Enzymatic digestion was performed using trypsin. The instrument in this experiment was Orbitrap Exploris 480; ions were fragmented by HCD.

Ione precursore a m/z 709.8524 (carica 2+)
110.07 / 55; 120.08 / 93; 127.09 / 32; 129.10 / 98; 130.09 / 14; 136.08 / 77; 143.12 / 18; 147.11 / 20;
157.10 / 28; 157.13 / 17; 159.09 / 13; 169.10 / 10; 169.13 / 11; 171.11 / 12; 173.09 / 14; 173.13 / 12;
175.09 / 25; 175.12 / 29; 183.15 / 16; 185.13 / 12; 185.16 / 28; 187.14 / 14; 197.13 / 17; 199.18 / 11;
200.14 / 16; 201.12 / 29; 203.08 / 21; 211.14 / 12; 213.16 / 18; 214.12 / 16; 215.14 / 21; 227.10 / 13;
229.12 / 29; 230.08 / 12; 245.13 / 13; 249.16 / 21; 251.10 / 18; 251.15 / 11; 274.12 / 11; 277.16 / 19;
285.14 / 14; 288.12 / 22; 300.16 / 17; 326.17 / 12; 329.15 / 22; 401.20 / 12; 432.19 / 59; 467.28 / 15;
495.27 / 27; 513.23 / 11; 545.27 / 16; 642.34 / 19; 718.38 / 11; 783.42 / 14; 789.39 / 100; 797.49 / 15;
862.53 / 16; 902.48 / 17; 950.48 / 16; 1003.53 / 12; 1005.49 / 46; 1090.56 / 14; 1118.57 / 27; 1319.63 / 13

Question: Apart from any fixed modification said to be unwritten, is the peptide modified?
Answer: None to report.

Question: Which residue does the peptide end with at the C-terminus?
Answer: Glutamate (E).

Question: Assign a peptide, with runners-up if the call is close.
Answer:
1. VGGDSTLPFLHFE [99%]

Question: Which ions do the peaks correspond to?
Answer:
y3 432.19
y4 545.27
y6 789.39
y7 902.48
y8 1003.53
y9 1090.56
y12 1319.63
b2 157.10
b3 214.12
b4 329.15
a2 129.10
internal-GGD 230.08
internal-PFLH 495.27
internal-PFLHF 642.34
imm(H) 110.07
imm(F) 120.08

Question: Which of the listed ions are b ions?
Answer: b2, b3 and b4.

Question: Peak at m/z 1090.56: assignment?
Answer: The annotation at m/z 1090.56 is y9, which stands for the last 9 residues (STLPFLHFE), charge 1+.